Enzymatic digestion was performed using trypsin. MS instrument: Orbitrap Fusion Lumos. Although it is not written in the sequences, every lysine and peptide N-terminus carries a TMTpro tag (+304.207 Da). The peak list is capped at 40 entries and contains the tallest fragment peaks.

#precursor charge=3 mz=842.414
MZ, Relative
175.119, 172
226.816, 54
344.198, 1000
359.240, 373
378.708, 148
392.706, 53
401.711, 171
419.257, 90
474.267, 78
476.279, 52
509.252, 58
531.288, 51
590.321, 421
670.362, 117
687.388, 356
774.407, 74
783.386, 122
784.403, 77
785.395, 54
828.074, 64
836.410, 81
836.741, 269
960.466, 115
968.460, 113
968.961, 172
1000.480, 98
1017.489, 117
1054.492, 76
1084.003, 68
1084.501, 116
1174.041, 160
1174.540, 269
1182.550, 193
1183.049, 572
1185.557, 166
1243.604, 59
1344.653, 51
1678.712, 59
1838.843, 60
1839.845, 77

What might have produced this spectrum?
NGNPSGEGFTSGVTNN(+0.98)GRDALR 99%

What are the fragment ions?
175.12	y1
344.20	y6^2+
359.24	y3
392.71	y7-H2O^2+
401.71	y7^2+
419.26	b1
474.27	y4
476.28	b2
509.25	y9^2+
590.32	b3
670.36	y6-NH3
774.41	b5
783.39	y15^2+
784.40	y7-H2O
785.40	y7-NH3
836.41	prec-H2O^3+
836.74	prec-NH3^3+
960.47	b7
968.46	y19^2+
968.96	y19^2+ M+1
1017.49	b8
1084.00	b19^2+
1084.50	b19^2+ M+1
1243.60	y12-NH3
1344.65	y13-NH3
1838.84	b16
1839.85	b16 M+1

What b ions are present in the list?
b1, b2, b3, b5, b7, b8, b16 and b19.

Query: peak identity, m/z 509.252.
m/z 509.252 represents y9^2+, namely the last 9 residues (TNNGRDALR), charge 2+.

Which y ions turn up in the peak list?
y1, y3, y4, y6, y7, y9, y15 and y19.

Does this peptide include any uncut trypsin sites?
1 found, after R18.